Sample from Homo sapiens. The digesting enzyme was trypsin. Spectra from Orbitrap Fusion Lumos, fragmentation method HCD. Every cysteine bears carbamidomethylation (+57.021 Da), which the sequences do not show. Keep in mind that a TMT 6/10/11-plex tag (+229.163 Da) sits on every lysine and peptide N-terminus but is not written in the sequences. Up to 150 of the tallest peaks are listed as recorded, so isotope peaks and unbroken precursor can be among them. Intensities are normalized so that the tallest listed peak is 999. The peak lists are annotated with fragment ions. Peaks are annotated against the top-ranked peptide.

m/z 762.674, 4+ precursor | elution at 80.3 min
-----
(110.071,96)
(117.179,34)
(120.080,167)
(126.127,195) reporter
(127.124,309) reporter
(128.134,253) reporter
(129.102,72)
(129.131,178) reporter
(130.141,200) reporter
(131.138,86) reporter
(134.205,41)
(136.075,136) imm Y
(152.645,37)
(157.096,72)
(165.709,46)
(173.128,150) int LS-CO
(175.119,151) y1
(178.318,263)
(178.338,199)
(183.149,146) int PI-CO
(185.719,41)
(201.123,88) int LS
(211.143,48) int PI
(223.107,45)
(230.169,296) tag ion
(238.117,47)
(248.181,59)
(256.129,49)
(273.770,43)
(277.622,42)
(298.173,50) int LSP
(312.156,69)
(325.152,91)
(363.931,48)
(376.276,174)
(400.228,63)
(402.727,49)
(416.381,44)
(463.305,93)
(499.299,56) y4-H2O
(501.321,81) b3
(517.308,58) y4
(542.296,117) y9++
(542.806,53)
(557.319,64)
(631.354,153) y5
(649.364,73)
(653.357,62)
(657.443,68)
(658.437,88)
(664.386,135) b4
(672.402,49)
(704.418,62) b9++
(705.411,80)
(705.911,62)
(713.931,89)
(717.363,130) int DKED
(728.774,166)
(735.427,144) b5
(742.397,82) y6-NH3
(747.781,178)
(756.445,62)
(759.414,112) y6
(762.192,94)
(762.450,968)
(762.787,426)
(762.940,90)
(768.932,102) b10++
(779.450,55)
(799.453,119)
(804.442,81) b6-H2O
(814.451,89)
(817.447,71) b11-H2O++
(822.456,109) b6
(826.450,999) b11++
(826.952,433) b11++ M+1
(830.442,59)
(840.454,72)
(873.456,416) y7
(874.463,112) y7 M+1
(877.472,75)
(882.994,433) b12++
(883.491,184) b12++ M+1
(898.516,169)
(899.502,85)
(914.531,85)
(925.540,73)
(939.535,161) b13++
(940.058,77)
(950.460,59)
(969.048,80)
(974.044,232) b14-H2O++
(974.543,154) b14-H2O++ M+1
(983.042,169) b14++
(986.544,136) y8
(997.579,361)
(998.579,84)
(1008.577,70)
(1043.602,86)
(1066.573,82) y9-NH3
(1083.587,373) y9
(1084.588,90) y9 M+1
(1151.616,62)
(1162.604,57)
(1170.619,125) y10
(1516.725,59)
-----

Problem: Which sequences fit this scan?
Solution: ALSYASLDKEDLLSPINQNTLQR (confidence 99%)

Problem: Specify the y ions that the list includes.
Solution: y1, y4, y5, y6, y7, y8, y9 and y10.